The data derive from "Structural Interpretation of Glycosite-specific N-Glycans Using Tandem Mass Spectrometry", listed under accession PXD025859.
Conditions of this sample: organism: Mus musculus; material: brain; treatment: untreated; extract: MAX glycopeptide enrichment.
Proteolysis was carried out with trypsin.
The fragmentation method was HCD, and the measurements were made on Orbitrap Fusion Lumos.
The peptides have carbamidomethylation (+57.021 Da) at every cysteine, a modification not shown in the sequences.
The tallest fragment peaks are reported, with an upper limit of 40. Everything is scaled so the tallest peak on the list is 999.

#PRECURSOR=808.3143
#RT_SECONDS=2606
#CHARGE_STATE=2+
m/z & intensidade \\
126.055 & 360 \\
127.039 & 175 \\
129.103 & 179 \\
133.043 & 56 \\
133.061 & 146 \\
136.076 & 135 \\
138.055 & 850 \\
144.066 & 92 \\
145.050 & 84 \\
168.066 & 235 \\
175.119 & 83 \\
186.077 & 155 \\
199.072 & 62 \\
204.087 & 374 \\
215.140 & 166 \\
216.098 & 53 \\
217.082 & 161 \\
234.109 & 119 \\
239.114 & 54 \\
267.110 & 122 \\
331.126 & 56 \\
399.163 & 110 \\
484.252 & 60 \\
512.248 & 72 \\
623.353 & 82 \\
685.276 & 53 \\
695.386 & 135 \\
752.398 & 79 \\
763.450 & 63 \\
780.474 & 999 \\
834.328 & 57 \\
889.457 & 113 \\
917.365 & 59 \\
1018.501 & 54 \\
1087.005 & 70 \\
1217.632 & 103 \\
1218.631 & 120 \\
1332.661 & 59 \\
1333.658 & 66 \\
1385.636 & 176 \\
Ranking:
1. EIYCHMTCATDTN, probability 90%
PTMs: only the fixed ones
Elemental formula: C64H98N18O25S3
Monoisotopic mass: 1614.6113 Da
Precursor error: +1.7 ppm
Cleavages seen: 3 of 12
Labelled peaks:
* 133.061 = y1
* 234.109 = y2
* 834.328 = b6
* 216.098 = y2-H2O
* 217.082 = y2-NH3
* 331.126 = y3-H2O
* 685.276 = b5-H2O
* 917.365 = b7-H2O
* 215.140 = a2
* 133.043 = imm C(cam)
* 136.076 = imm Y